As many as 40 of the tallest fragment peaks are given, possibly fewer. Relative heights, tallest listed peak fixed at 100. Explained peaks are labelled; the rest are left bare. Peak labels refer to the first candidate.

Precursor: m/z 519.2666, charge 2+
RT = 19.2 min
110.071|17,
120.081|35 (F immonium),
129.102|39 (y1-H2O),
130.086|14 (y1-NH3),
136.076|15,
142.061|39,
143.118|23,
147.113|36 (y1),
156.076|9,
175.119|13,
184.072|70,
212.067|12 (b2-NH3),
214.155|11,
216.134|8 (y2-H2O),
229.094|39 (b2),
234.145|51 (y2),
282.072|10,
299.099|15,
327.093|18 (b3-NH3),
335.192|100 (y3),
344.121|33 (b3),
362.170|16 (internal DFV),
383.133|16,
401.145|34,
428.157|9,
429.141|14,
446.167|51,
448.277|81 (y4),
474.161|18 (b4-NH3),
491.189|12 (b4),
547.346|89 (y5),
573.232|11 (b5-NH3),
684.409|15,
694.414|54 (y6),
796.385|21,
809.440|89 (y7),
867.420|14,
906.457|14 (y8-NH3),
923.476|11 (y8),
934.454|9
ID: (cam)-GNDFVITSK
Est. probability: 65%

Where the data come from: This sample is of Scophthalmus maximus origin. Experimental condition: material: liver lipid droplets; time: 48 hours post-injection; treatment: PBS injection (control). Digestion enzyme: trypsin. Spectra from Q Exactive HF, fragmentation method HCD.